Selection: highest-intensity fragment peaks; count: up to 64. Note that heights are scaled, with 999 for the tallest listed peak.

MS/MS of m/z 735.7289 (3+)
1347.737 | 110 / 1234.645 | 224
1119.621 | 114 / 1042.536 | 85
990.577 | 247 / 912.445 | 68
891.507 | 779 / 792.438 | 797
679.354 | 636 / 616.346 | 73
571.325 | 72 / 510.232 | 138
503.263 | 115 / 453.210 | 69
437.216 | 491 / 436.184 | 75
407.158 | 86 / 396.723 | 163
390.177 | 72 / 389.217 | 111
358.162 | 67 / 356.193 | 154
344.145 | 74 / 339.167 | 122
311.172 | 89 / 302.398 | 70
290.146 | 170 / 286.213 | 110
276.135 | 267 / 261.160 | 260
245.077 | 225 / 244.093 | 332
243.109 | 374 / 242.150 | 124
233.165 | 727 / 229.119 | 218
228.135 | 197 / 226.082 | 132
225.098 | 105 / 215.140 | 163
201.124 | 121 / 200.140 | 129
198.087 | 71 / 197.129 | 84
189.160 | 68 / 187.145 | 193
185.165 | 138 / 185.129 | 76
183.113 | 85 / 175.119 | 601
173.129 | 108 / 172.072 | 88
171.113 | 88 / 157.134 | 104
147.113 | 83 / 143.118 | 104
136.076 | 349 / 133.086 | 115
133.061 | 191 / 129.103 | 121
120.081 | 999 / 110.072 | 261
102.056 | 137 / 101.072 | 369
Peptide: IFQNLNGALDEVVLK[GG]FDR
Certainty: 99%
Also possible: none found
Chemical formula: C99H157N27O30; Mass error: +2.7 ppm; Intensity explained: 71%; Backbone bonds with an ion: 14 of 17; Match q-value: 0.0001; Protein match: Multifunctional procollagen lysine hydroxylase and glycosyltransferase LH3 (PLOD3, O60568); Location: 218-235; Residues whose order the peaks leave open: I1-F2, N6-A8
Interpreted peaks:
mz,ion
120.081,F immonium
792.438,y(5)+
891.507,y(6)+
233.165,a(2)+
679.354,y(4)+
175.119,y(1)+
437.216,y(3)+
243.109,internal-QN
101.072,Q immonium
276.135,internal-FQ
261.160,b(2)+
990.577,y(7)+
245.077,internal-DE
1234.645,y(9)+
229.119,internal-LD
228.135,internal-NL
290.146,y(2)+
396.723,y(5)++
356.193,internal-QNL
102.056,E immonium
200.140,internal-NL-CO
242.150,internal-GAL
201.124,internal-LD-CO
503.263,b(4)+
1119.621,y(8)+
389.217,b(3)+
1347.737,y(10)+
157.134,internal-AL-CO
172.072,internal-NG
185.129,internal-AL
344.145,internal-DEV
616.346,b(5)+
390.177,internal-FQN
358.162,internal-LDE

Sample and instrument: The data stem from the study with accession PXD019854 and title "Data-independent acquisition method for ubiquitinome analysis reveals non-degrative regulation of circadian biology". Sampled organism(s): Homo sapiens. Sample conditions: strain: U2OS; material: cells; treatment: MG132 (proteasome inhibitor); dose: 10 µM; time: 4 h; medium: DMEM with 10% fetal bovine serum; extract: diGly (K-ε-GG) antibody enrichment; fraction: pool P2. Enzyme used for proteolysis: trypsin. Instrument = Q Exactive; fragmentation = HCD.